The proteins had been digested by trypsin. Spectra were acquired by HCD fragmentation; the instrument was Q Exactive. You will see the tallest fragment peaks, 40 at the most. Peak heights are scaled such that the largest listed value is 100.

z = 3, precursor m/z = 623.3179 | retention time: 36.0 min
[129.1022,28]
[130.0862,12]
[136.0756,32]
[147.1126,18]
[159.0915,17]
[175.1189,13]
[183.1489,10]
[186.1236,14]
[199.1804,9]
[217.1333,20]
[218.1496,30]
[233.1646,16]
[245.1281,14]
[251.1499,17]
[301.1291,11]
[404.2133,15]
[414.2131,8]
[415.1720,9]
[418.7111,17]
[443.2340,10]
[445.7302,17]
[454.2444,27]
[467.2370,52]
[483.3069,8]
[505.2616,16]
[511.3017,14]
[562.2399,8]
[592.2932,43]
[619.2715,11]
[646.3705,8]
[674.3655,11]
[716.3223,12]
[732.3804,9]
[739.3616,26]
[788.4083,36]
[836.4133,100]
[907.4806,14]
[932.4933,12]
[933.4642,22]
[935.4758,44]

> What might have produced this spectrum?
{"FLLHYNFPPFSTGEAK": 0.99}

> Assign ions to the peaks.
147.1126 [y1] | 218.1496 [y2] | 404.2133 [y4] | 505.2616 [y5] | 592.2932 [y6] | 739.3616 [y7] | 836.4133 [y8] | 418.7111 [y8^2+] | 933.4642 [y9] | 467.2370 [y9^2+] | 511.3017 [b4] | 674.3655 [b5] | 788.4083 [b6] | 935.4758 [b7] | 129.1022 [y1-H2O] | 130.0862 [y1-NH3] | 233.1646 [a2] | 483.3069 [a4] | 646.3705 [a5] | 907.4806 [a7] | 217.1333 [int(FP-CO)] | 245.1281 [int(FP)] | 251.1499 [int(LH)] | 301.1291 [int(HY)] | 414.2131 [int(LHY)] | 415.1720 [int(HYN)] | 562.2399 [int(HYNF)] | 619.2715 [int(PFSTGE)] | 136.0756 [imm. Y]